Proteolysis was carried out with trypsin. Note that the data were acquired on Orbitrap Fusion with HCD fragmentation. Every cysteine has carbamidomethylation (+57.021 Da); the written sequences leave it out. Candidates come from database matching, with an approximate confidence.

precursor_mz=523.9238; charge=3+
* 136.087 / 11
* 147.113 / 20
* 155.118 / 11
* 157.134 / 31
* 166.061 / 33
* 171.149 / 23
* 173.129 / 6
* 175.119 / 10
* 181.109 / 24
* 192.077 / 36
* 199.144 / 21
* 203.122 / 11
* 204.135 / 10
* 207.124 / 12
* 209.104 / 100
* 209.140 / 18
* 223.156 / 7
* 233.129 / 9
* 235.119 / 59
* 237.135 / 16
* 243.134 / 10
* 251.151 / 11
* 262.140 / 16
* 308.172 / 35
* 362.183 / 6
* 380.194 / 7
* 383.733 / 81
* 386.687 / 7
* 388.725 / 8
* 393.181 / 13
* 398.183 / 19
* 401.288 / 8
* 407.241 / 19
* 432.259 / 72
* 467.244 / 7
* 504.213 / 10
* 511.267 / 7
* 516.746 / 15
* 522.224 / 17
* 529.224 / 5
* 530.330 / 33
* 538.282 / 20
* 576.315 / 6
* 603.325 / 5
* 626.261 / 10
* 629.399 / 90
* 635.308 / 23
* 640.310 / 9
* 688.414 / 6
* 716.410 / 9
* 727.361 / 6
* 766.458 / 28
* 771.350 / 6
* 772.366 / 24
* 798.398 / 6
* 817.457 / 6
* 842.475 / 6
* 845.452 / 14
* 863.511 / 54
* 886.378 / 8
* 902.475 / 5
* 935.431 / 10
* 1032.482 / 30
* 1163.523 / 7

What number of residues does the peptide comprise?
13 residues.

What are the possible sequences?
AHVVMPYHIEMDK (99%)

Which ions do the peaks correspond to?
y(1) = 147.113; y(2) = 262.140; y(3) = 393.181; y(4) = 522.224; y(5) = 635.308; y(6) = 772.366; y(6)^2 = 386.687; y(7) = 935.431; y(8) = 1032.482; y(8)^2 = 516.746; y(9) = 1163.523; b(2) = 209.104; b(3) = 308.172; b(4) = 407.241; b(5) = 538.282; b(7) = 798.398; y(4)-H2O = 504.213; a(2) = 181.109; internal HIE-H2O = 362.183; internal HIE = 380.194; internal PYH = 398.183; internal HVVM = 467.244; internal PYHI = 511.267; internal MPYH = 529.224; internal PYHIE = 640.310; internal PYHIEM = 771.350
Likely also present: AIPHVEIIR/2 at m/z 524.32, with y(1) = 175.119; y(3) = 401.288; y(4) = 530.330; y(5) = 629.399; y(6) = 766.458; y(7) = 863.511